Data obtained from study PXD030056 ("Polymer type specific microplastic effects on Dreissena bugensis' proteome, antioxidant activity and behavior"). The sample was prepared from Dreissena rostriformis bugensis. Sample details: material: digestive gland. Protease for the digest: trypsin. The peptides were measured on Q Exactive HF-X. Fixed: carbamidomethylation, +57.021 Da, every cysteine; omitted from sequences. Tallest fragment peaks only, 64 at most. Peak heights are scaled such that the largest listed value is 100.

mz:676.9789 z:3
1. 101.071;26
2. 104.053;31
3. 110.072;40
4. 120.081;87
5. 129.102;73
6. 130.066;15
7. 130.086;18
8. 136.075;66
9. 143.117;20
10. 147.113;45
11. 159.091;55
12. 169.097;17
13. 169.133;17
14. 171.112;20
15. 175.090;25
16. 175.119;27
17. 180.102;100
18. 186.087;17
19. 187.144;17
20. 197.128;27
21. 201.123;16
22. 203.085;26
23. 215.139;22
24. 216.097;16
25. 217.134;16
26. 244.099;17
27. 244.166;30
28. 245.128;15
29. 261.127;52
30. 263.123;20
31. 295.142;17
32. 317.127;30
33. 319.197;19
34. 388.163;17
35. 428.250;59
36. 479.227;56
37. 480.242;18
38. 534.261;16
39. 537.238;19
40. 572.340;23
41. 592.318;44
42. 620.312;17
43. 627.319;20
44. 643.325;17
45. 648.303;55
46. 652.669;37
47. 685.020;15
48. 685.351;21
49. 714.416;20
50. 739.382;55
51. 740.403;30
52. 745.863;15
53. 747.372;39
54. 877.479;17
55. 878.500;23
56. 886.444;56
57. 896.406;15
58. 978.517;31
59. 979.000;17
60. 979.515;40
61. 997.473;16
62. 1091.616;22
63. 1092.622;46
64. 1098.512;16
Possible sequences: {"MANAGPNTNGSQFFLCTAK": 0.50, "MANAGPNTNGSQFFICTAK": 0.50}
Precursor neutral mass: 2027.915 Da
Identified fragments under the best match:
* 101.071 = immonium Q
* 104.053 = immonium M
* 120.081 = immonium F
* 129.102 = y1-H2O
* 130.086 = y1-NH3
* 147.113 = y1
* 175.090 = a2
* 201.123 = y2-NH3
* 203.085 = b2
* 317.127 = b3
* 319.197 = y3
* 388.163 = b4
* 479.227 = y4
* 739.382 = y6
* 886.444 = y7
* 997.473 = y8-NH3